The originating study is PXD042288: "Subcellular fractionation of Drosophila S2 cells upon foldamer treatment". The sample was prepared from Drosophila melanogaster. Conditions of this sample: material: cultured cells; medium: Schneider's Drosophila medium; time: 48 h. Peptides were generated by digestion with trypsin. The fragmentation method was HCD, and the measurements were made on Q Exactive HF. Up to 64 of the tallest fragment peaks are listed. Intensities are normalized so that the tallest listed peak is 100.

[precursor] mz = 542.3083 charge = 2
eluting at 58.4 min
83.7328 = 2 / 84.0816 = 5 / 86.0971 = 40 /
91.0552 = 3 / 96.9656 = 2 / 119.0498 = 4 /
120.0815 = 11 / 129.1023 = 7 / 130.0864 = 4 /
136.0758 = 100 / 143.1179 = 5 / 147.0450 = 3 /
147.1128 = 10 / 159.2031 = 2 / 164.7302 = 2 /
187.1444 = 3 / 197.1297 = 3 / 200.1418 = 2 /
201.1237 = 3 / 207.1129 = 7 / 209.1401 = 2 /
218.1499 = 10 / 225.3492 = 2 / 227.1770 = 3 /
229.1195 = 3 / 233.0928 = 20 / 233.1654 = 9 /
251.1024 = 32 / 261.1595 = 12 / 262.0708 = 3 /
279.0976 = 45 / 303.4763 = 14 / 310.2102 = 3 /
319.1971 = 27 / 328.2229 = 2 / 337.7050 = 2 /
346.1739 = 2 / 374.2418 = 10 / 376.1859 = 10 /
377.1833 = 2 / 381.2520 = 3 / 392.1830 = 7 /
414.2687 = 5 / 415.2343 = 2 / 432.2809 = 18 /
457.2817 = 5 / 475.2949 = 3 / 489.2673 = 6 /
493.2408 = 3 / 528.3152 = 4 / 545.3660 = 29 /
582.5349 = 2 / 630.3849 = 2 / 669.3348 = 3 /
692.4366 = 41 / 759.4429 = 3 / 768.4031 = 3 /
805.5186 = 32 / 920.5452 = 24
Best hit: YDLFLLTAK [high]
Elemental formula: C53H82N10O14; Intensity explained: 82%; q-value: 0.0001; Precursor neutral mass: 1082.602 Da; Order taken from the database: none
Interpreted peaks: 147.11 y1, 218.15 y2, 319.20 y3, 432.28 y4, 545.37 y5, 692.44 y6, 805.52 y7, 920.55 y8, 279.10 b2, 392.18 b3, 129.10 y1-H2O, 130.09 y1-NH3, 201.12 y2-NH3, 414.27 y4-H2O, 251.10 a2, 227.18 int(LL), 229.12 int(DL), 233.17 int(LF-CO), 261.16 int(LF), 310.21 int(LLT-H2O), 328.22 int(LLT), 374.24 int(LFL), 376.19 int(DLF), 475.29 int(FLLT), 489.27 int(DLFL), 84.08 imm. K-NH3, 86.10 imm. L/I, 120.08 imm. F, 136.08 imm. Y